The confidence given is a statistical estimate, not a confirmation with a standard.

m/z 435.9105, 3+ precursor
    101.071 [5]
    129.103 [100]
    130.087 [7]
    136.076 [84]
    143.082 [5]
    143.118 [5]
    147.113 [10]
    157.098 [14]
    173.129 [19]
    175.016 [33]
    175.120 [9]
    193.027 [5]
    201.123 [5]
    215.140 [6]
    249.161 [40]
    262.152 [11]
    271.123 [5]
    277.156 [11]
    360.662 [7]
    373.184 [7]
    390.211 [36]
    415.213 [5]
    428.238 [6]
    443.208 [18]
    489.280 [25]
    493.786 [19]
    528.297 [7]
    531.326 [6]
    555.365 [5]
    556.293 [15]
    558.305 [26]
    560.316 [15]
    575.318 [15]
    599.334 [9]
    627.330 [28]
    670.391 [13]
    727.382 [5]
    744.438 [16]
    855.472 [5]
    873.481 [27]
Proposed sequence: GVYLENVRVEK 0.99
PTMs: none | Theoretical neutral mass: 1304.7089 Da | Cleavages seen: 6 of 10 | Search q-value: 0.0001 | Residues whose order the peaks leave open: G1-V2, N6-V7, R8-E10
Explained peaks: 129.103 a2, 130.087 y1-NH3, 136.076 imm. Y, 147.113 y1, 157.098 b2, 249.161 internal YL-CO, 277.156 internal YL, 428.238 y7-H2O++, 493.786 y8++, 531.326 y4, 575.318 y9++, 744.438 y6, 855.472 y7-H2O, 873.481 y7

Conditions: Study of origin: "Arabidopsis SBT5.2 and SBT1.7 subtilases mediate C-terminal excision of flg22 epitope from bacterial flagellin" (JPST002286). Experimental condition: organism: Arabidopsis thaliana; strain: Columbia; material: submerged culture medium; genotype: wild type; medium: B5 liquid medium with 1% sucrose; extract: Lys-C/trypsin digest. Cleavage enzyme: trypsin. Setup: Q Exactive, HCD.